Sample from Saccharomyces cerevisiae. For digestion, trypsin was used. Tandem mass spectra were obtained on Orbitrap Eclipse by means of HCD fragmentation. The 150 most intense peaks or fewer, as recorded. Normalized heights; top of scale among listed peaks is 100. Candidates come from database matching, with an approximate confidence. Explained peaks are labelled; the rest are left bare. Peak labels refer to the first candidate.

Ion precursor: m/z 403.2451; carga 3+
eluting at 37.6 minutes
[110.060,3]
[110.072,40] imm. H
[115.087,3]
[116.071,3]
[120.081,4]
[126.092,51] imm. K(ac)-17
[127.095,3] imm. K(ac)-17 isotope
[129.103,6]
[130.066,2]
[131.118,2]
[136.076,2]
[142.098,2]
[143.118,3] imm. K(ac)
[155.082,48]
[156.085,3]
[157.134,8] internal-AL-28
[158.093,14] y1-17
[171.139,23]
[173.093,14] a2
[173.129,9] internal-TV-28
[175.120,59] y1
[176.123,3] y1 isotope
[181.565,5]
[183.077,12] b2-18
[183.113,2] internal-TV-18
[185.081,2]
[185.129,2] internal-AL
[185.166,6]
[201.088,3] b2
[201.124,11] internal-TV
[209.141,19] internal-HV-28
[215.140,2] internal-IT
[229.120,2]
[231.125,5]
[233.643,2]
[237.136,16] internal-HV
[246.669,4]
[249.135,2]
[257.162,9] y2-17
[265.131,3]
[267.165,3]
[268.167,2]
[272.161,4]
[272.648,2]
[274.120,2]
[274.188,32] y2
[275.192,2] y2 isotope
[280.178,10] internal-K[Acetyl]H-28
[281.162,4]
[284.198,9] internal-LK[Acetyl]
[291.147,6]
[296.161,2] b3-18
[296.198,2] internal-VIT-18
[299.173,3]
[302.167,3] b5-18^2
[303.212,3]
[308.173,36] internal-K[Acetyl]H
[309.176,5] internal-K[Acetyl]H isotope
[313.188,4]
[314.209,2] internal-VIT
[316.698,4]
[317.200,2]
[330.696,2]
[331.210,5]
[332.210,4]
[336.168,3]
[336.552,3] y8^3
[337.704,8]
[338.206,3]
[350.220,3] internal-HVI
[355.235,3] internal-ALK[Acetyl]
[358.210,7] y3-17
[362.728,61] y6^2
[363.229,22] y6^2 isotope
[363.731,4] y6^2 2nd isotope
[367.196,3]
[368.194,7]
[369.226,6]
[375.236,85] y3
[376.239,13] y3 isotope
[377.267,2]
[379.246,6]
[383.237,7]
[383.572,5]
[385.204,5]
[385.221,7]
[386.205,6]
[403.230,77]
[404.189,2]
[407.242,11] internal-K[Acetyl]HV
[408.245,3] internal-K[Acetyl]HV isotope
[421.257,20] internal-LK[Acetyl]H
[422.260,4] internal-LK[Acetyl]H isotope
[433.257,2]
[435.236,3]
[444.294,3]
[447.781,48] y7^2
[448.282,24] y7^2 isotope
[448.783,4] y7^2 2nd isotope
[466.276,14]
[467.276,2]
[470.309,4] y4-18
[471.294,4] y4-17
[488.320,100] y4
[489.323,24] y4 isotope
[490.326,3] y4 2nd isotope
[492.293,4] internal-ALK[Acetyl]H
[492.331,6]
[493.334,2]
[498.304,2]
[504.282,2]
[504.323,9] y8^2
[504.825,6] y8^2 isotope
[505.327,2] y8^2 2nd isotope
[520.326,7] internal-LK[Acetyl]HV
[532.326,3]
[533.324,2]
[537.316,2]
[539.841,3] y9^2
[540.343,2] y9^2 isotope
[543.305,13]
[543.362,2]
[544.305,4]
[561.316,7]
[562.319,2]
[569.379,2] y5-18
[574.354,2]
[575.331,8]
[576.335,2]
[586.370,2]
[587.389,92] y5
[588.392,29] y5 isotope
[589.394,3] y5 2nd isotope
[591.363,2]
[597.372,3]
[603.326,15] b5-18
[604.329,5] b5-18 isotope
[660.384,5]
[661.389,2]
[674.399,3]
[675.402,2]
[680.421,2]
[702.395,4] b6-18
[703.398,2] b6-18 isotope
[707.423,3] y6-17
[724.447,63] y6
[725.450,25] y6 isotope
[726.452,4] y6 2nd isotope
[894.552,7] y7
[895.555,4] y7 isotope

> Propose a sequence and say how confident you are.
EALK[Acetyl]HVITVR
Conf.: very strong, 99%